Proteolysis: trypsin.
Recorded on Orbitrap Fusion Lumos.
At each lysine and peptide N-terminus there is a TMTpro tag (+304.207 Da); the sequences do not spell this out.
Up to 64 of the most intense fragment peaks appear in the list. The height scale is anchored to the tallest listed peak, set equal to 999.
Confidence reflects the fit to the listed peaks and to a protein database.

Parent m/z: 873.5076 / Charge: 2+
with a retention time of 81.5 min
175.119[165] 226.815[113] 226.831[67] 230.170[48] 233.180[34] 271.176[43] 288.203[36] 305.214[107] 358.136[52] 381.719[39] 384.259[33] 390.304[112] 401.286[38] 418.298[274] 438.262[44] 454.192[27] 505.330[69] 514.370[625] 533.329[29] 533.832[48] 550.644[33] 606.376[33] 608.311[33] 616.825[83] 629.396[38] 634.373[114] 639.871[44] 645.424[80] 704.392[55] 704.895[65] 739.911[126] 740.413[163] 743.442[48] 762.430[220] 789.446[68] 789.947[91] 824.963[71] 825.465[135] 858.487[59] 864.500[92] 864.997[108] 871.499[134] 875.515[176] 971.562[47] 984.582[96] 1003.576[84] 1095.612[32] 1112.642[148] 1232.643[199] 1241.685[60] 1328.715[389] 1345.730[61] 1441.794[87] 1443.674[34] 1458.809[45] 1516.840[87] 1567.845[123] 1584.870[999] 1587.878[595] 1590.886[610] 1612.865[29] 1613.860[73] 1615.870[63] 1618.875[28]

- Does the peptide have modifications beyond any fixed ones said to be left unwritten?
  Modifications to report: none.

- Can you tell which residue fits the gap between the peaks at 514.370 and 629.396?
  The match is aspartate (D): gap 115.026, residue mass 115.027.

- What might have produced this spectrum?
  #1 LSEQIQNDLLLR (confidence 99%)

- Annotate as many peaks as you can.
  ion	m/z
y(4)	514.370
y(11)	1328.715
b(1)	418.298
b(4)	762.430
b(8)	1232.643
b(5)	875.515
y(1)	175.119
y(9)	1112.642
y(7)	871.499
b(3)	634.373
a(1)	390.304
precursor-NH3++	864.997
cleaved tag	305.214
y(8)	984.582
precursor-H2O++	864.500
b(10)-NH3	1441.794
b(6)	1003.576
b(2)	505.330
b(9)	1345.730
y(10)	1241.685
b(5)-NH3	858.487
int(QND)	358.136
y(6)	743.442
b(10)	1458.809
y(2)-NH3	271.176
y(3)	401.286
y(5)	629.396
y(2)	288.203
y(3)-NH3	384.259
a(3)	606.376
y(9)-NH3	1095.612

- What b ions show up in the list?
  b1, b2, b3, b4, b5, b6, b8, b9 and b10.

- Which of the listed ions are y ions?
  y1, y2, y3, y4, y5, y6, y7, y8, y9, y10 and y11.

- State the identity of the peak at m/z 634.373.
  That peak, m/z 634.373, is b(3): the first 3 residues (LSE), charge 1+.

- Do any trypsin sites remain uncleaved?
  Missed sites: 0.